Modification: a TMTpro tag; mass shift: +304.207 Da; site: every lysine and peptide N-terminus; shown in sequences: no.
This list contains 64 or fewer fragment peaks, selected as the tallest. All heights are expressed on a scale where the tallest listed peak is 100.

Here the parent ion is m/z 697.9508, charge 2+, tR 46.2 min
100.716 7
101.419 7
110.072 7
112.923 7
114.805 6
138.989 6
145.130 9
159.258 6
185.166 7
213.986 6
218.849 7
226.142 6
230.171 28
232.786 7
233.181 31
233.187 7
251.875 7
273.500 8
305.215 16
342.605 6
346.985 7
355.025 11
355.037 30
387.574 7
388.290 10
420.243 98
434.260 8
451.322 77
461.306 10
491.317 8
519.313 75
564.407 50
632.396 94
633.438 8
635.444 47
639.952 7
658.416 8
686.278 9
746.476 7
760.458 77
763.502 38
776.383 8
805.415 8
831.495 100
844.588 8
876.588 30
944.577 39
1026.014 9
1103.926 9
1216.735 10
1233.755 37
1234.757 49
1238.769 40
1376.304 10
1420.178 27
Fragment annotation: 305.215 intact tag; 420.243 b1; 451.322 y1; 491.317 a2; 519.313 b2; 564.407 y2; 632.396 b3; 635.444 y3; 746.476 y4-NH3; 760.458 b4; 763.502 y4; 831.495 b5; 876.588 y5; 944.577 b6
Plausible peptides:
- DVIQAIK (prob. 0.50)
- DVLQALK (prob. 0.50)
I/L variants: identical fragment masses.

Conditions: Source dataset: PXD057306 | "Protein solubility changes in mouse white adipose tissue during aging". Organism of origin: Mus musculus. Enzyme: trypsin. These are HCD spectra acquired on Q Exactive HF.